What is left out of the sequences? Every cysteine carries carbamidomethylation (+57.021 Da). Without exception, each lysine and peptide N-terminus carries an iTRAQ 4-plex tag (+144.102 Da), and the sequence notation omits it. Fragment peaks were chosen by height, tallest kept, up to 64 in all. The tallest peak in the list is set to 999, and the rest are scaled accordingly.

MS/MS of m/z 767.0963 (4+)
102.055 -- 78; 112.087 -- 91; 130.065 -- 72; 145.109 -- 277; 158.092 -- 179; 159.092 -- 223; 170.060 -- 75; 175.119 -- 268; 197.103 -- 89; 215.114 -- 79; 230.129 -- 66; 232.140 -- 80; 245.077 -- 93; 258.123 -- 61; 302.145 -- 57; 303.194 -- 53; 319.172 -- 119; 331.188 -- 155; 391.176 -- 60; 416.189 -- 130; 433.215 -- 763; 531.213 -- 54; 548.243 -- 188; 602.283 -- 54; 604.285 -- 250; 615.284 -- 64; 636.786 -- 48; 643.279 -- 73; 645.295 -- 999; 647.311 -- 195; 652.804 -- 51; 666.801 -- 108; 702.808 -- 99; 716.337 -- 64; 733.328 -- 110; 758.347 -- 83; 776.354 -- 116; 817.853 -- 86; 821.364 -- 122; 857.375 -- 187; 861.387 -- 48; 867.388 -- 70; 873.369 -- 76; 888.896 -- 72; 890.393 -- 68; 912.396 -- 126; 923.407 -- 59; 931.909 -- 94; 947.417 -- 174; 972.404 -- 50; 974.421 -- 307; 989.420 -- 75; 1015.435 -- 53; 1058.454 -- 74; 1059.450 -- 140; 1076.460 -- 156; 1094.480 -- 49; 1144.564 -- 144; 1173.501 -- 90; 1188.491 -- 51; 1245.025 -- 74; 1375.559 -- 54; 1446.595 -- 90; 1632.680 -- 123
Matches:
1. WASDEQARDEVTEDGREGNEVDNSGR, probability 0.99
PTMs: only the fixed ones | Formula: C119[13C]3H189N40[15N]O52 | Calculated mass: 3064.3476 Da | Precursor mass error: +2.8 ppm | Share of listed intensity explained: 76% | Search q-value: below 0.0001 | Protein match: Testis-expressed protein 54 (Tex54, G3UW99) | Location: 10-35 | Precursor neutral mass: 3064.356 Da | Order taken from the database: A2-D4, A7-R8, T12-E13, G15-R16
Explained peaks: y1 175.119, y2 232.140, y3 319.172, y4 433.215, y5 548.243, y6 647.311, y7 776.354, y8 890.393, y9 947.417, y10 1076.460, y12++ 645.295, y13++ 702.808, y15++ 817.853, y16++ 867.388, y17++ 931.909, y18++ 989.420, y22+++ 821.364, y25+++ 912.396, b1 331.188, b4 604.285, b5 733.328, b6 861.387, b9++ 602.283, b10++ 666.801, b11++ 716.337, b14++ 888.896, y1-NH3 158.092, y2-NH3 215.114, y3-NH3 302.145, y4-NH3 416.189, y5-NH3 531.213, y7-H2O 758.347, y8-NH3 873.369, y10-H2O 1058.454, y12-NH3++ 636.786, y20-NH3++ 1094.480, a1 303.194, internal DE 245.077, imm. E 102.055, imm. R-NH3 112.087, imm. W 159.092, cleaved tag 145.109

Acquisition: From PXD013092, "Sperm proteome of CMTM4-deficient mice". Organism(s): Mus musculus. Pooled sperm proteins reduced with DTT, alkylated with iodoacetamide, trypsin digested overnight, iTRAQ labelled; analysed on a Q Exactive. Sample conditions: material: sperm; itraq mix: Cmtm4 knockout and wild type. Proteins were proteolysed with trypsin. Acquisition was done on Q Exactive.